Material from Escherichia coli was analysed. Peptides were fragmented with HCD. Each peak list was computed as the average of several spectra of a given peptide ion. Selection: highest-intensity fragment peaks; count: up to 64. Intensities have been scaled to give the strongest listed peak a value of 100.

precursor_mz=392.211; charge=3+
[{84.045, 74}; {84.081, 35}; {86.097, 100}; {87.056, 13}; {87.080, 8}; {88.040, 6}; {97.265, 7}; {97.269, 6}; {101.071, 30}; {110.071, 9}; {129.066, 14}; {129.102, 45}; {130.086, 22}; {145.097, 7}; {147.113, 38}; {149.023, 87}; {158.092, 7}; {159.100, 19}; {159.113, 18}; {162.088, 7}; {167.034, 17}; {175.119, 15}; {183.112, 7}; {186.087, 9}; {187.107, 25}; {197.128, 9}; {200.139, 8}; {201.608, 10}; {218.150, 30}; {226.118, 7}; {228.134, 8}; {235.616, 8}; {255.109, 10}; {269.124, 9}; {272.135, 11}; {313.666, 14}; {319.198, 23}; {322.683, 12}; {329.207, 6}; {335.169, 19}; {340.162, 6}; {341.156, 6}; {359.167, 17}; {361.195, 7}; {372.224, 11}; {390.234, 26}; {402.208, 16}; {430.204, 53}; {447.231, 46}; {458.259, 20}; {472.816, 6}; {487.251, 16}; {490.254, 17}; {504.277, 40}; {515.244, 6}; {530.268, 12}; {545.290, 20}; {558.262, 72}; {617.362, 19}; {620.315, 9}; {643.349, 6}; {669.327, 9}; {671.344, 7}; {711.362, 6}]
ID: DRSAQLNATAK - 99%
Explained intensity: 63%
Source protein: 23S rRNA (guanosine-2'-O-)-methyltransferase RlmB (rlmB, P63177)
Protein positions: 129-139
Peak assignments:
147.11  y1
218.15  y2
319.20  y3
390.23  y4
504.28  y5
617.36  y6
272.14  b2
359.17  b3
430.20  b4
558.26  b5
671.34  b6
129.10  y1-H2O
130.09  y1-NH3
200.14  y2-H2O
372.22  y4-H2O
187.11  y4-NH3(2+)
487.25  y5-NH3
255.11  b2-NH3
341.16  b3-H2O
88.04  a1
402.21  a4
530.27  a5
643.35  a6
158.09  NA-CO internal
186.09  NA internal
228.13  LN internal
84.05  immonium Q-NH3
84.08  immonium K-NH3
86.10  immonium L/I
87.06  immonium N
101.07  immonium Q